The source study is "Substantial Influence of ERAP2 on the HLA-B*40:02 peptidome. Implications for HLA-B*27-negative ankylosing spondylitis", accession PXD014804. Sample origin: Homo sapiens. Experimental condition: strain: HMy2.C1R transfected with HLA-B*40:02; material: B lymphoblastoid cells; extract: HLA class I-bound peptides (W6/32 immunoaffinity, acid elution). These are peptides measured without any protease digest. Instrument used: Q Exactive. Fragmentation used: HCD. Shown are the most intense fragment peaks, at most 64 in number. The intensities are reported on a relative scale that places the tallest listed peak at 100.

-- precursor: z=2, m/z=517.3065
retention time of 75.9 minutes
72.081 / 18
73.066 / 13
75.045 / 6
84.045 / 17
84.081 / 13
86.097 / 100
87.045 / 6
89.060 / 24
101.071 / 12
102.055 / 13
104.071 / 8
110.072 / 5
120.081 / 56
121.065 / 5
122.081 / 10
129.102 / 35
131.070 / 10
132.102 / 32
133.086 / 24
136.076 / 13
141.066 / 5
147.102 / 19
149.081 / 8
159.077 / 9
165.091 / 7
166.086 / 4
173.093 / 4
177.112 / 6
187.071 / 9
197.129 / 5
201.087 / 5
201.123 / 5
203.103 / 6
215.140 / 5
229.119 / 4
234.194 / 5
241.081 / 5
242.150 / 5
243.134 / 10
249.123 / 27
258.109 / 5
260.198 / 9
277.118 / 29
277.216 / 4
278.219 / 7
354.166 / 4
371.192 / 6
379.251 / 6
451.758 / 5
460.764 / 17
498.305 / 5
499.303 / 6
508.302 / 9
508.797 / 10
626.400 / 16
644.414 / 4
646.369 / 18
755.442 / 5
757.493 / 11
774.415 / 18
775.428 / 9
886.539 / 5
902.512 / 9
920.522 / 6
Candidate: FEIRIDKL
Certainty: high
Other contenders: none
Mods: none
Error: +1.6 ppm
Backbone bonds with an ion: 5 of 7
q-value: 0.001
Species: Homo sapiens
Measured neutral mass: 1032.598 Da
Residues whose order the peaks leave open: R4-D6
Fragment assignments: 132.102 [y1]; 260.198 [y2]; 644.414 [y5]; 757.493 [y6]; 379.251 [y6++]; 886.539 [y7]; 277.118 [b2]; 774.415 [b6]; 902.512 [b7]; 451.758 [b7++]; 626.400 [y5-H2O]; 249.123 [a2]; 508.302 [precursor-H2O++]; 508.797 [precursor-NH3++]; 201.123 [ID-CO internal]; 215.140 [EI-CO internal]; 229.119 [ID internal]; 243.134 [EI internal]; 498.305 [IRID internal]; 84.045 [E-H2O immonium]; 84.081 [K-NH3 immonium]; 86.097 [L/I immonium]; 102.055 [E immonium]; 120.081 [F immonium]